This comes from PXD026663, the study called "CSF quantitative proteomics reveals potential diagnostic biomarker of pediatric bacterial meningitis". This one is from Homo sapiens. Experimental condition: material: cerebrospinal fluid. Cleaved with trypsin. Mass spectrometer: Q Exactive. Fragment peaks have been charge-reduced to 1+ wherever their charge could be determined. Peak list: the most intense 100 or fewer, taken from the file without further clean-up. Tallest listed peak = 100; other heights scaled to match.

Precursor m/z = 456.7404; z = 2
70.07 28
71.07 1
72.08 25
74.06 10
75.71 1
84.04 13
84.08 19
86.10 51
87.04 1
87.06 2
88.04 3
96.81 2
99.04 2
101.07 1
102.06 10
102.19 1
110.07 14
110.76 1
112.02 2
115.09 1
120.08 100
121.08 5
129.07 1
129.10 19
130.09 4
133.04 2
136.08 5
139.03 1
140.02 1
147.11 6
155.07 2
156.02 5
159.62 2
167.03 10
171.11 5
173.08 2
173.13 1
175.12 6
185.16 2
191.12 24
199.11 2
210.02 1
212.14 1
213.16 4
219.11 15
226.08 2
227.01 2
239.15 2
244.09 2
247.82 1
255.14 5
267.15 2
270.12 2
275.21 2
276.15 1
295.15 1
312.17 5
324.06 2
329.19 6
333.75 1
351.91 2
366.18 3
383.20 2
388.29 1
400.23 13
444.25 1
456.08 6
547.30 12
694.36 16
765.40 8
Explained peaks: 175.12 (y1), 329.19 (y3), 400.23 (y4), 547.30 (y5), 694.36 (y6), 765.40 (y7), 383.20 (y7^2), 219.11 (b2), 366.18 (b3), 255.14 (y2-NH3), 312.17 (y3-NH3), 191.12 (a2), 101.07 (internal AG-CO), 129.07 (internal AG), 267.15 (internal FF-CO), 295.15 (internal FF), 70.07 (imm(P)), 120.08 (imm(F)), 71.07 (imm(P) M+1), 121.08 (imm(F) M+1)
Top hit: FAFFAGPR 99%
Mods: none
Elemental formula: C46H61N11O9
Mass error: +1.0 ppm
Cleavages seen: 6 of 7
From protein: Netrin-G1 (NTNG1, Q9Y2I2)
Protein positions: 229-236
Species: Homo sapiens
Precursor neutral mass: 911.466 Da